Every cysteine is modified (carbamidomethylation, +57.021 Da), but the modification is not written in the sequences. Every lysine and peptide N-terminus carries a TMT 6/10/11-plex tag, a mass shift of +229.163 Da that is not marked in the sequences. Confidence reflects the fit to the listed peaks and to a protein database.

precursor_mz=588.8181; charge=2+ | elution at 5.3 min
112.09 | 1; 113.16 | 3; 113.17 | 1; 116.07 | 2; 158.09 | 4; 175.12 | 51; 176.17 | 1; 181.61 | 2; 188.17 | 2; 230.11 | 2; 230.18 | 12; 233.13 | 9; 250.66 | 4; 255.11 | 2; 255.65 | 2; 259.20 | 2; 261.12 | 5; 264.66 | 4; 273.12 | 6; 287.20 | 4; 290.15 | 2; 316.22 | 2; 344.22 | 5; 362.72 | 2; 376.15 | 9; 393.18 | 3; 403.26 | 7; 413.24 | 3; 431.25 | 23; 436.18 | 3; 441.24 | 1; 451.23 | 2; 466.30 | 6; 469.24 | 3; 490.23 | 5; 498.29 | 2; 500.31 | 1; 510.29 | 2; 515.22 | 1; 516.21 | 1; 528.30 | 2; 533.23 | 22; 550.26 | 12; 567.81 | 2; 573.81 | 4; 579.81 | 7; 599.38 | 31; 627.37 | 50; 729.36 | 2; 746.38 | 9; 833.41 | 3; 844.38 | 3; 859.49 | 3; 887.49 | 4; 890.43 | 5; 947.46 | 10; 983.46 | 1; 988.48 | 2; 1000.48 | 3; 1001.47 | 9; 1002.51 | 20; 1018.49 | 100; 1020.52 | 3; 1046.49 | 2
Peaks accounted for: R-NH3 immonium 112.09; y1-NH3 158.09; y1 175.12; int PY-CO 233.13; int PY 261.12; y2-NH3 273.12; y2 290.15; a2 316.22; b2 344.22; int PYD 376.15; a3 403.26; b3-H2O 413.24; b3 431.25; y3-NH3 436.18; b4-H2O 510.29; b4 528.30; y4-NH3 533.23; y4 550.26; precursor-H2O^2+ 579.81; b5 627.37; y6-NH3 729.36; y6 746.38; y7 833.41; a7 859.49; b7 887.49; y8 890.43; b8 1002.51
Putative IDs:
1. GGSPVPYDR, almost certain
Mods: only the fixed ones; Elemental formula: C49[13C]4H82N13[15N]O16; Error: +6.7 ppm; Matched intensity: 53%; Bonds covered: 7 of 8; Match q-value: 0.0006; Observed mass: 1175.622 Da; Stretches of unproven order: P6-Y7

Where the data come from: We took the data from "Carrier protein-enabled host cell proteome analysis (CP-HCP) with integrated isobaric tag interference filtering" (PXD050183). Sample source (organism): Escherichia coli. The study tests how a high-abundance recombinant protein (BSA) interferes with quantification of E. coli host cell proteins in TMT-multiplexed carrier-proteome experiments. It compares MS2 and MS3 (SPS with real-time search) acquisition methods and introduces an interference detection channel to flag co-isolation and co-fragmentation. The sample: strain: DH5-alpha; material: cell lysate digest; medium: LB broth. Protease: trypsin. Tandem mass spectra were obtained on Orbitrap Fusion by means of HCD fragmentation.